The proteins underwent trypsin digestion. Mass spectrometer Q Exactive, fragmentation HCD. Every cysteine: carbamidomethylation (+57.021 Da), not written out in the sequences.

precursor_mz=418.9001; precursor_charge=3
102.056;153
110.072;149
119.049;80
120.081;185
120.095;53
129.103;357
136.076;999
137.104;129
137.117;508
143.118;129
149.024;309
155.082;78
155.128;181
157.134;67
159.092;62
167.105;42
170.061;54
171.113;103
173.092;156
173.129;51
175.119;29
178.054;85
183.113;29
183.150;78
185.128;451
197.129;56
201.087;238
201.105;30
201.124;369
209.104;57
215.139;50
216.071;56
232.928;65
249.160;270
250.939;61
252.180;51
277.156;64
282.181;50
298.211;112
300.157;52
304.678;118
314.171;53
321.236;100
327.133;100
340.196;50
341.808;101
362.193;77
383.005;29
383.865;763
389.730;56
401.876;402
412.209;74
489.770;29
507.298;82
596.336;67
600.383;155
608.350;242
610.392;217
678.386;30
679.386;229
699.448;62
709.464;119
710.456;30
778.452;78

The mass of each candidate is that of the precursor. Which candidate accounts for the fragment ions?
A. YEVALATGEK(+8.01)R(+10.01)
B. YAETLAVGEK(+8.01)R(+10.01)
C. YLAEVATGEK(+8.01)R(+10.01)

It is C, YLAEVATGEK(+8.01)R(+10.01).

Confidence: high
Labelled peaks: 102.056 [imm E]; 136.076 [imm Y]; 185.128 [y1]; 249.160 [a2]; 277.156 [b2]; 300.157 [AEV internal]; 304.678 [y5++]; 314.171 [LAE internal]; 321.236 [y2]; 340.196 [y6++]; 389.730 [y7++]; 489.770 [y9++]; 507.298 [y4]; 608.350 [y5]; 679.386 [y6]; 778.452 [y7]